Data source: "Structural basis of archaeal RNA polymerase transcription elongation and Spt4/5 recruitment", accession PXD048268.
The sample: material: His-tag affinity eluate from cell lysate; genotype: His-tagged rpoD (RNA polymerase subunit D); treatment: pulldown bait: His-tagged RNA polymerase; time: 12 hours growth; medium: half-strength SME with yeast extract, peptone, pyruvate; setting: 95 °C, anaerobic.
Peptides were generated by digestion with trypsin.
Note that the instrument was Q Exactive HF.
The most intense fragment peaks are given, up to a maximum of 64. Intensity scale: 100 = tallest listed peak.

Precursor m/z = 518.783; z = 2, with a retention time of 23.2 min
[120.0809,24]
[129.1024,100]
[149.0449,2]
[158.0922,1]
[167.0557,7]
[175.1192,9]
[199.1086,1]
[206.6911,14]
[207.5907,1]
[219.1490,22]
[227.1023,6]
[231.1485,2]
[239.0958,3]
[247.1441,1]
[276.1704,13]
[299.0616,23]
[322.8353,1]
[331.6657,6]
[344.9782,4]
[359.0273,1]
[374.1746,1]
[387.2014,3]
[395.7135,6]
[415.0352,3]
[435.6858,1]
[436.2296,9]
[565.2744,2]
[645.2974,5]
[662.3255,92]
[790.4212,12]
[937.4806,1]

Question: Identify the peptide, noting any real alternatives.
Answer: VFKPEFNR - near certain, 99%

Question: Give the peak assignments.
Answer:
Imm-F	120.0809
y1-NH3	158.0922
y1	175.1192
PE-CO internal	199.1086
a2	219.1490
PE internal	227.1023
b2	247.1441
FK internal	276.1704
y5(2+)	331.6657
y6-NH3(2+)	387.2014
y6(2+)	395.7135
y3	436.2296
y4	565.2744
y5-NH3	645.2974
y5	662.3255
y6	790.4212
y7	937.4806

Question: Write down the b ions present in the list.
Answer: b2.

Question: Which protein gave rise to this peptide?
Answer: Pyruvate synthase subunit PorD (porD, Q51803), residues 43 to 50.

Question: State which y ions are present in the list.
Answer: y1, y3, y4, y5, y6 and y7.